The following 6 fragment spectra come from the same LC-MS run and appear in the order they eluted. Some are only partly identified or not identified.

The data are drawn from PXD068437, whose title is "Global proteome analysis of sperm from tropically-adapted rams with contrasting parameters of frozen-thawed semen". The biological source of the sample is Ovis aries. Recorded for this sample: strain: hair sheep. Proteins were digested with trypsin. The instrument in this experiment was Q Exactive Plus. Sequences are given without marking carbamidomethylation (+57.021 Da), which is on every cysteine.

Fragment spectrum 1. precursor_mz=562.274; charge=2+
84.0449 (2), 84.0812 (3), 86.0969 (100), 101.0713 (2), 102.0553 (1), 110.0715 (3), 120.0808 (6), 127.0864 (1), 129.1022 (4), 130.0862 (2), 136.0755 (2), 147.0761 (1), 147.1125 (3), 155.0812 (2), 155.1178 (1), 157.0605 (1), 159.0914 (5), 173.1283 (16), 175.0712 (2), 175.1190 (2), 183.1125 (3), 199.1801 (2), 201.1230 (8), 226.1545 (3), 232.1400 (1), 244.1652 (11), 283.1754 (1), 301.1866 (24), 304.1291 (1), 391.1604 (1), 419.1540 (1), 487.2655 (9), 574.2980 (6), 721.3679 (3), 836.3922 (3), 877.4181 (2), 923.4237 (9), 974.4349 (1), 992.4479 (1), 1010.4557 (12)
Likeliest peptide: ISSS(+27.99)FSWGPK (highly likely)
Peak annotations: 86.10 = Imm-L/I; 301.19 = y3; 173.13 = a2; 1010.46 = y9; 244.17 = y2; 923.42 = y8; 487.27 = y4; 201.12 = b2; 574.30 = y5; 120.08 = Imm-F; 159.09 = Imm-W; 129.10 = y1-H2O; 84.08 = Imm-K-NH3; 721.37 = y6; 147.11 = y1; 836.39 = y7; 183.11 = b2-H2O; 226.15 = y2-H2O; 155.08 = int GP; 175.07 = int SS; 130.09 = y1-NH3; 147.08 = int SS-CO; 127.09 = int GP-CO; 283.18 = y3-H2O; 157.06 = int SS-H2O; 992.45 = y9-H2O

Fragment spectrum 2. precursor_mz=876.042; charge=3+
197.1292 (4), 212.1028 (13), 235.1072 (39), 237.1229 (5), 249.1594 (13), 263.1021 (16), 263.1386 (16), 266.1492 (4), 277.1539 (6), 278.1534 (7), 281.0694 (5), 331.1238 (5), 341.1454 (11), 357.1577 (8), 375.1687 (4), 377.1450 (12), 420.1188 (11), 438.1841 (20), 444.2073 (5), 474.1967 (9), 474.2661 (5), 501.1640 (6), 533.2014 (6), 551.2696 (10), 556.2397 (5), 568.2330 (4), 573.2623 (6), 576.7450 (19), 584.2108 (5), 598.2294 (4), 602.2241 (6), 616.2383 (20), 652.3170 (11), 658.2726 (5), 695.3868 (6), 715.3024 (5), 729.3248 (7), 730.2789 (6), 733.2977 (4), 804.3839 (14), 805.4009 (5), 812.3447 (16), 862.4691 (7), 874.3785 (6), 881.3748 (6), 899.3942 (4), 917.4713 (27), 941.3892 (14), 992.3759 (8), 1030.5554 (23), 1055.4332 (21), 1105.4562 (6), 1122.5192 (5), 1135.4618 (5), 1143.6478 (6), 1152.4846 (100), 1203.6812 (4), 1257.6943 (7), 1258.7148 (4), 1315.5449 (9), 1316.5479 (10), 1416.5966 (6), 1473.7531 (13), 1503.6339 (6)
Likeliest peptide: DFNP(+15.99)VCGSDLSTYPNECTLCMK at M+2 (more likely than not)
Peak annotations: 1152.48 = y9; 235.11 = a2; 1055.43 = y8; 438.18 = y3; 576.75 = y9++; 812.34 = y6; 263.10 = b2; 941.39 = y7; 212.10 = int PN; 377.15 = b3; 341.15 = int PNE; 652.32 = y5; 420.12 = int CGSD; 551.27 = y4; 1316.55 = y10 isotope; 1315.54 = y10; 278.15 = y2; 602.22 = int PNECT; 1416.60 = y11; 1503.63 = y12; 1135.46 = y9-NH3; 658.27 = y10++; 375.17 = int FNP(+15.99); 568.23 = y9-NH3++

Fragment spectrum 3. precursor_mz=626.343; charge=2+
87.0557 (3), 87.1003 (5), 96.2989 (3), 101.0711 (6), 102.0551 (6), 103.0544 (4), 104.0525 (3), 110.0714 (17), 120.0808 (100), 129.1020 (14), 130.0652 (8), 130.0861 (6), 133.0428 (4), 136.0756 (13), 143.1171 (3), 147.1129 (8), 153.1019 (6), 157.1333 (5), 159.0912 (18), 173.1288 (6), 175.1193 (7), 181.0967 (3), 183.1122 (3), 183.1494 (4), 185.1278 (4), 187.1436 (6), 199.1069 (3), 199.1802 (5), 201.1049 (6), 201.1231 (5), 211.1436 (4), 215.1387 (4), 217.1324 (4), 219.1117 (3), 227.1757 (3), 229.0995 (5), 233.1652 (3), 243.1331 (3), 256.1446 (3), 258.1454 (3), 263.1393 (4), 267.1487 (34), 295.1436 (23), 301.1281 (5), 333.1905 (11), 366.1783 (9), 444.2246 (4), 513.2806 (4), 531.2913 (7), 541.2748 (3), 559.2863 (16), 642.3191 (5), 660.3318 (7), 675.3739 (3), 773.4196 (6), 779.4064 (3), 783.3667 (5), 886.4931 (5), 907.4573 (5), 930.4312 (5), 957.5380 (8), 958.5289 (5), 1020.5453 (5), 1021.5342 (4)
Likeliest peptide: FFALLTPT(+27.99)WK (more likely than not); else FFALLT(+27.99)PTWK (less likely)
Peak annotations (top candidate): 120.08 = Imm-F; 267.15 = a2; 295.14 = b2; 159.09 = Imm-W; 559.29 = y4; 129.10 = y1-H2O; 333.19 = y2; 366.18 = b3; 957.54 = y8; 147.11 = y1; 660.33 = y5; 130.09 = y1-NH3; 773.42 = y6; 187.14 = int LT-CO; 886.49 = y7; 199.18 = int LL-CO; 157.13 = int AL-CO; 642.32 = y5-H2O; 215.14 = int LT; 185.13 = int AL; 444.22 = y3-H2O; 219.11 = int FA; 227.18 = int LL; 199.11 = int TP; 541.27 = y4-H2O; 675.37 = b6-H2O; 181.10 = int TP-H2O

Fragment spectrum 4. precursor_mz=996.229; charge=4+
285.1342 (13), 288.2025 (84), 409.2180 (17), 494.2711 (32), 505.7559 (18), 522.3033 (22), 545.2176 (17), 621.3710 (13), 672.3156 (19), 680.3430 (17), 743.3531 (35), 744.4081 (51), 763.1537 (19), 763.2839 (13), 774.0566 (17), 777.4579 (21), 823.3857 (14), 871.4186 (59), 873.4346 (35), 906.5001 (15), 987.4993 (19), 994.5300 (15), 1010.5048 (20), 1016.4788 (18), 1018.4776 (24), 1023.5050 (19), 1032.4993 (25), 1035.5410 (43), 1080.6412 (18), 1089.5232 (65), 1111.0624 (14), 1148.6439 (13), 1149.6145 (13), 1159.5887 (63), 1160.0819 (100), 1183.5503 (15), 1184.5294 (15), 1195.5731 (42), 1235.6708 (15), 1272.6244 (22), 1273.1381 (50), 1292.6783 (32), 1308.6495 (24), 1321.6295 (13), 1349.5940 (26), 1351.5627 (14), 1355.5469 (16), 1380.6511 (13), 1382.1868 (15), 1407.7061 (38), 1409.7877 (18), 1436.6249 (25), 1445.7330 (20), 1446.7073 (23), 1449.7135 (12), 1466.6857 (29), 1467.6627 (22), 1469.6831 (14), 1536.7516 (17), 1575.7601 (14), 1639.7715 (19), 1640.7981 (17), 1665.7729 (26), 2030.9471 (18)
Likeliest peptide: KEIDDAAQFAMTDPEPPLEELGHHIYSSNPPFDIR at M+2 (almost certain)
Peak annotations: 1160.08 = y20++ isotope; 288.20 = y2; 1089.52 = b10; 1159.59 = y20++; 871.42 = b8; 744.41 = y6; 1195.57 = y10; 743.35 = b7; 1032.50 = y9; 1436.62 = b13; 1308.65 = y11; 1018.48 = b9; 1272.62 = y22++; 1445.73 = y12; 672.32 = b6; 1639.77 = y14; 1111.06 = y19++; 1321.63 = b12; 1380.65 = y24++

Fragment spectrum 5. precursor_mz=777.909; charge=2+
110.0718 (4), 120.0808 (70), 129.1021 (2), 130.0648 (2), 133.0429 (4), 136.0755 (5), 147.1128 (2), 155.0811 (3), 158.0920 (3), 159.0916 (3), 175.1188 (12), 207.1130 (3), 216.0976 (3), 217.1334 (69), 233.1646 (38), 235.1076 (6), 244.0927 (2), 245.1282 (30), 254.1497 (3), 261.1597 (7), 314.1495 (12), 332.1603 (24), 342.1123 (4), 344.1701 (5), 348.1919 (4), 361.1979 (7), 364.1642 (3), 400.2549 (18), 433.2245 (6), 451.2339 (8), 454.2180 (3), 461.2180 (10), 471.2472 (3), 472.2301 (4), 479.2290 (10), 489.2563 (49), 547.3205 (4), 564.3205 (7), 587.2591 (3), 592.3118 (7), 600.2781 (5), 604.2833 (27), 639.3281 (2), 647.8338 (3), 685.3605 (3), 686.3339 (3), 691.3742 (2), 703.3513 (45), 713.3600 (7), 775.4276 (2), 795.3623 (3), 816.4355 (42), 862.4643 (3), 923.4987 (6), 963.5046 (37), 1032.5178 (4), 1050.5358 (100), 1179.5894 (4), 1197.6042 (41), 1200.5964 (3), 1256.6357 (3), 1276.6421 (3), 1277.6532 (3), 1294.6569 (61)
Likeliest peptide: FIPFSFLVDQWR (almost certain)
Peak annotations: 1050.54 = y8; 120.08 = Imm-F; 217.13 = int PF-CO; 1294.66 = y10; 489.26 = y3; 703.35 = y5; 816.44 = y6; 1197.60 = y9; 233.16 = a2; 963.50 = y7; 245.13 = int PF; 604.28 = y4; 332.16 = int PFS; 175.12 = y1; 314.15 = int PFS-H2O; 479.23 = int PFSF; 564.32 = a5; 592.31 = b5; 261.16 = b2; 361.20 = y2; 235.11 = int FS; 344.17 = y2-NH3; 472.23 = y3-NH3; 1032.52 = y8-H2O; 348.19 = int SFL; 1179.59 = y9-H2O; 216.10 = int DQ-CO; 471.25 = y3-H2O; 1277.65 = y10-H2O isotope; 159.09 = Imm-W; 647.83 = y10++; 587.26 = y4-NH3; 158.09 = y1-NH3; 207.11 = int FS-CO; 1276.64 = y10-H2O; 244.09 = int DQ

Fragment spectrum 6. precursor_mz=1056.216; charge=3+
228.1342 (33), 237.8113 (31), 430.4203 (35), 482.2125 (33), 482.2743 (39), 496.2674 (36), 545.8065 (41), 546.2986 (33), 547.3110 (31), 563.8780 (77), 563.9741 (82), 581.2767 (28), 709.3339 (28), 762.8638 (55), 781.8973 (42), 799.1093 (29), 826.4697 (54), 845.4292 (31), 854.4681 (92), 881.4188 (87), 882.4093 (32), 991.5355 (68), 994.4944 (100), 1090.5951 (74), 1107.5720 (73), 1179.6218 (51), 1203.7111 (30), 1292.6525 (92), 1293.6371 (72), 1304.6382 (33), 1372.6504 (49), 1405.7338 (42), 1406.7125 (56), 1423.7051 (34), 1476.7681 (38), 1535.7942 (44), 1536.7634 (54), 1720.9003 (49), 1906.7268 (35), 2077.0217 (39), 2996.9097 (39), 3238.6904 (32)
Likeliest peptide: LLRDENLHVLNEDQALNALINWVCFR at M+1 (highly likely)
Peak annotations: 994.49 = y7; 1292.65 = y10; 854.47 = b7; 1090.60 = b9; 1107.57 = y8; 991.54 = b8; 826.47 = a7; 1405.73 = y11; 545.81 = b9++; 1476.77 = y12; 496.27 = b8++; 482.21 = y3; 228.13 = int NL; 845.43 = b14++; 581.28 = y4